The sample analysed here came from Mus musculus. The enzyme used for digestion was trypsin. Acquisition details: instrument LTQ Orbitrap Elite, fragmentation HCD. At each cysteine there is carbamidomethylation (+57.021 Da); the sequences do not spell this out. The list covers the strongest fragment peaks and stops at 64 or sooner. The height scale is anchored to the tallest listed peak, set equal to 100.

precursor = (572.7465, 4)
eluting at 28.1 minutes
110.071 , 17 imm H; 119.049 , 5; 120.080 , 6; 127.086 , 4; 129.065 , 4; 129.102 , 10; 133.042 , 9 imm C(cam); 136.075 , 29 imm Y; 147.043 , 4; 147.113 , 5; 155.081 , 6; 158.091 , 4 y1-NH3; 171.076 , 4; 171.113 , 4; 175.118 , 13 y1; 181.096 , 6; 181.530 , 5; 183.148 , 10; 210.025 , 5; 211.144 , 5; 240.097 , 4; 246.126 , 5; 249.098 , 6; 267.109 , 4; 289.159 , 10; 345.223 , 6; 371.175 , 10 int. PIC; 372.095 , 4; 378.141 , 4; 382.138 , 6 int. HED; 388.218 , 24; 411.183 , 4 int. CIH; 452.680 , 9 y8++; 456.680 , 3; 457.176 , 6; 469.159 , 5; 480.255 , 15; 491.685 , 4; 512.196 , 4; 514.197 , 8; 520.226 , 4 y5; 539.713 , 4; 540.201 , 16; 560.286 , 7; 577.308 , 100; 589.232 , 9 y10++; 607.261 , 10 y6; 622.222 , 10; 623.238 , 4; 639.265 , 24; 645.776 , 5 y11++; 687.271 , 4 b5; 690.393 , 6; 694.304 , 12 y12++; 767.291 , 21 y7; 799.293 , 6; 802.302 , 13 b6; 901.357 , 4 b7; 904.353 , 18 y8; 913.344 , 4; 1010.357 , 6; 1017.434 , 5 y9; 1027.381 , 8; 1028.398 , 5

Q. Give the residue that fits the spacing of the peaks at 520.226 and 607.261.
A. The gap comes to 87.035. The residue that fits is serine (S), residue mass 87.032.

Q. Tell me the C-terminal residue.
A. The residue is arginine (R).

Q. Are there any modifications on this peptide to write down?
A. The answer is no.

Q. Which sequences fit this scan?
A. YQEHEDVPICIHCSAGCGR (prob. 0.99)

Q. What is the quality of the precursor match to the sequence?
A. Taking 572.7465 as the calculated m/z, the error equals 0.0 ppm.

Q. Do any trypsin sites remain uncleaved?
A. No site was missed.